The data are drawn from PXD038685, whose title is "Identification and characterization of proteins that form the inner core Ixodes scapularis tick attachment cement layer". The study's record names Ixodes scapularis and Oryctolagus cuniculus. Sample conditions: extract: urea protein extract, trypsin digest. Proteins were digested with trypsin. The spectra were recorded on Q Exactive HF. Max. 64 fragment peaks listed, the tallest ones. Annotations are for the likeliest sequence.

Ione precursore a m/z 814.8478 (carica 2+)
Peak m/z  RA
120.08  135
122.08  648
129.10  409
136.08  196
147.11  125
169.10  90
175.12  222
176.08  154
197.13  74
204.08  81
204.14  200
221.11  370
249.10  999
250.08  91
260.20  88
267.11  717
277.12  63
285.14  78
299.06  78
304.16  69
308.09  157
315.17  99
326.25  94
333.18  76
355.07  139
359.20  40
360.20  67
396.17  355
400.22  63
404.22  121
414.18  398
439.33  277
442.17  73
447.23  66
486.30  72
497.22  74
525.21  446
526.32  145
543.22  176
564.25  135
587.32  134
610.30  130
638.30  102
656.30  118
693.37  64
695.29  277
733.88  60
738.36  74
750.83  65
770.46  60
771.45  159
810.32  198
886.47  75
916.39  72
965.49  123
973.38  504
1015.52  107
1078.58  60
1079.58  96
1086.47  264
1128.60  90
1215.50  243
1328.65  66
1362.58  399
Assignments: b(2)-H2O = 249.10 | b(2) = 267.11 | y(8) = 973.38 | b(4)-H2O = 525.21 | y(1)-H2O = 129.10 | y(11) = 1362.58 | b(3) = 414.18 | b(3)-H2O = 396.17 | y(6) = 695.29 | y(9) = 1086.47 | y(10) = 1215.50 | y(2) = 204.14 | y(7) = 810.32 | imm Y = 136.08 | b(4) = 543.22 | y(5) = 564.25 | imm F = 120.08 | y(1) = 147.11 | y(4) = 404.22 | b(5) = 656.30 | b(5)-H2O = 638.30 | y(3)-H2O = 315.17 | internal HF = 285.14 | y(3) = 333.18 | b(7)-H2O = 916.39 | internal FE = 277.12
Matches: {"EHFEIYDMC[+57.0215]AEGK": "secure, 99%"}
PTMs: carbamidomethylation on C9; Matched intensity: 60%; Backbone bonds with an ion: 11 of 12; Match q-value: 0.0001; Neutral mass: 1627.681 Da